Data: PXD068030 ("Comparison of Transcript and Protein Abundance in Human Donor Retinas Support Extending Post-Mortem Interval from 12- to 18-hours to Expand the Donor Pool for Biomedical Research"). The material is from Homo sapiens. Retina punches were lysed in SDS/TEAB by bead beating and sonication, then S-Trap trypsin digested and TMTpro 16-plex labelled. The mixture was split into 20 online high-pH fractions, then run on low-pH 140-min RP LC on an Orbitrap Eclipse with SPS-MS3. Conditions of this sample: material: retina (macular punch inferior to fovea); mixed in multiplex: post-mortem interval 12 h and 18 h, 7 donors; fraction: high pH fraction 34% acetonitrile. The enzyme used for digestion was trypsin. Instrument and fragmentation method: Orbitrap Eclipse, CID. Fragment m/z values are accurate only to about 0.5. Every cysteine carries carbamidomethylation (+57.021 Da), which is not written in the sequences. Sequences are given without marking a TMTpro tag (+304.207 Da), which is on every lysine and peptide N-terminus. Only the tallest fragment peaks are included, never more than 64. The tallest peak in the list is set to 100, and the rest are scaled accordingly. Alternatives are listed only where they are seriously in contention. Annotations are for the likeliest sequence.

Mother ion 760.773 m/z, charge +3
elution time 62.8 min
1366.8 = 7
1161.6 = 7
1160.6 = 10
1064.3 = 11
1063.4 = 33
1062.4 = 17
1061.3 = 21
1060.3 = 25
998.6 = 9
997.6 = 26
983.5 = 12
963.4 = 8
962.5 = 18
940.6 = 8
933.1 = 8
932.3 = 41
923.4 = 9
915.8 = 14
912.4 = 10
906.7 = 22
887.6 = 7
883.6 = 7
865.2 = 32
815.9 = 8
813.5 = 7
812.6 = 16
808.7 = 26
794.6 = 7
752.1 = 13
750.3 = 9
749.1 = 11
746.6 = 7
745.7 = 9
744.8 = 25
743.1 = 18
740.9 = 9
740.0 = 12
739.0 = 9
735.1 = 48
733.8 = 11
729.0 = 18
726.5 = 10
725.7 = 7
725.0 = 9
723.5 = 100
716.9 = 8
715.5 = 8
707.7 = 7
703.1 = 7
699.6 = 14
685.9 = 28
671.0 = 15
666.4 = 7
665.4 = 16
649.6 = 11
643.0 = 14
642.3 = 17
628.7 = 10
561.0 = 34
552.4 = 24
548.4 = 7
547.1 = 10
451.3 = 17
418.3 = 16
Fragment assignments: 451.3 y1, 552.4 y2, 665.4 y3, 812.6 y4, 940.6 y6, 997.6 y7, 1160.6 y8, 649.6 y9++, 749.1 y11++, 932.3 y15++, 418.3 b1, 983.5 b7, 561.0 b8++, 642.3 b9++, 671.0 b10++, 699.6 b11++, 735.1 b12++, 808.7 b13++, 865.2 b14++, 915.8 b15++, 794.6 y4-H2O, 740.0 y11-H2O++, 906.7 b15-H2O++, 666.4 y3 isotope, 813.5 y4 isotope, 998.6 y7 isotope, 1161.6 y8 isotope
Proposed sequence: LPPATQAHYGGAFLTK
Confidence: 0.99
Also possible: n/a
Bond coverage: 11 of 15; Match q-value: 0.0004; Protein: Retinol dehydrogenase 5 (RDH5, Q92781); Position in protein: 229-244; Taxon: Homo sapiens; Observed mass: 2279.297 Da; Order not shown by the fragments: P2-T5, Q6-A7